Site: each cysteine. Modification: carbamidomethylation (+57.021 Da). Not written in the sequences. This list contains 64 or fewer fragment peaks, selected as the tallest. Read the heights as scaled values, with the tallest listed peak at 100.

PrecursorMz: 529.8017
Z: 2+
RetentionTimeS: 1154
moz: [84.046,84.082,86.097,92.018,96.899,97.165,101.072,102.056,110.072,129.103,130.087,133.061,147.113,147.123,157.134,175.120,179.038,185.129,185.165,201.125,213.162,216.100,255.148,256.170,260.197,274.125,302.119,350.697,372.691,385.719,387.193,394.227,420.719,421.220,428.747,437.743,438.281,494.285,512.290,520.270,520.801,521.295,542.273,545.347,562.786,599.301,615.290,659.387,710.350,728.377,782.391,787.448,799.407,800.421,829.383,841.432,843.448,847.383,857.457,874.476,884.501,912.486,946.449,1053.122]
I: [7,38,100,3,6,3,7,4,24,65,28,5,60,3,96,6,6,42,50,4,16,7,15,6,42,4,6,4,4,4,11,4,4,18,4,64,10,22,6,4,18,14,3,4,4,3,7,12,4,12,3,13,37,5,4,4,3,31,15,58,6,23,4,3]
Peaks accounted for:
y1 147.113
y2 260.197
y4 545.347
y5 659.387
y6 787.448
y6++ 394.227
y7 874.476
y7++ 437.743
y8++ 494.285
b2 185.129
b7 799.407
b8 912.486
y1-H2O 129.103
y1-NH3 130.087
y6-NH3++ 385.719
y7-NH3 857.457
b7-NH3 782.391
a2 157.134
a8 884.501
parent-H2O++ 520.801
parent-NH3++ 521.295
int(LS) 201.125
int(SQ) 216.100
E-H2O immonium 84.046
K-NH3 immonium 84.082
L/I immonium 86.097
Q immonium 101.072
E immonium 102.056
Candidates:
- ALSQNRELK	0.99
Mods: none | Calculated monoisotopic mass: 1057.5880 Da | Precursor error: +0.8 ppm | Bonds covered: 7 of 8 | Protein match: Golgin subfamily A member 2 (Golga2, Q921M4) | Protein positions: 538-546 | Species: Mus musculus

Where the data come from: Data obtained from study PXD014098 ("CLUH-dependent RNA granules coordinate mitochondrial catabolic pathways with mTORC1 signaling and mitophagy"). Species: Mus musculus. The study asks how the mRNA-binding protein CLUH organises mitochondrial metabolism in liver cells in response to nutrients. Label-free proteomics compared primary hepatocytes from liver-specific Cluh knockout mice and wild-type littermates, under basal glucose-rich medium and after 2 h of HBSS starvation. Sample conditions: material: primary hepatocytes; genotype: liver-specific Cluh knockout. The digest was prepared with trypsin. Acquisition: HCD on Q Exactive.